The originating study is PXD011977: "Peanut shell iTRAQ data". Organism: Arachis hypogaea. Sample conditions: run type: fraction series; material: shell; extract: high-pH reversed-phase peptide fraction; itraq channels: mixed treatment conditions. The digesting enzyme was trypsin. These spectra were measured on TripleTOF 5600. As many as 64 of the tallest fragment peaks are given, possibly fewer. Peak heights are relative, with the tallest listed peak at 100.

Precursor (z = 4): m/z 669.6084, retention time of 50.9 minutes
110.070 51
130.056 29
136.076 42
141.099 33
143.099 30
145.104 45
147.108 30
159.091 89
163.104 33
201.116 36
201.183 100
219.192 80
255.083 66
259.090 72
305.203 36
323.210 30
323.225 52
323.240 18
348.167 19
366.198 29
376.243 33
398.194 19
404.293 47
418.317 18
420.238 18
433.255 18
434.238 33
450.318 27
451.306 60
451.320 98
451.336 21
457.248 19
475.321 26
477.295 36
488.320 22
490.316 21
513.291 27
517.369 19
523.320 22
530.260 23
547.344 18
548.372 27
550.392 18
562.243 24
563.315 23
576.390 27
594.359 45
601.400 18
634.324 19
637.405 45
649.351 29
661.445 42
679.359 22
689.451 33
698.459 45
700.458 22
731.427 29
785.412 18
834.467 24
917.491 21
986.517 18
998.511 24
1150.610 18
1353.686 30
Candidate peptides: {"[+304.2054]-AFAHVSAYDSAVSEWLWK[+304.2054]": 0.90}
Matched intensity: 22%
Bonds covered: 7 of 17
Measured neutral mass: 2674.404 Da
Identified fragments:
110.070: imm(H)
136.076: imm(Y)
159.091: imm(W)
451.320: y1
523.320: b2
594.359: b3
637.405: y2
731.427: b4
1150.610: y17 2+
1353.686: b10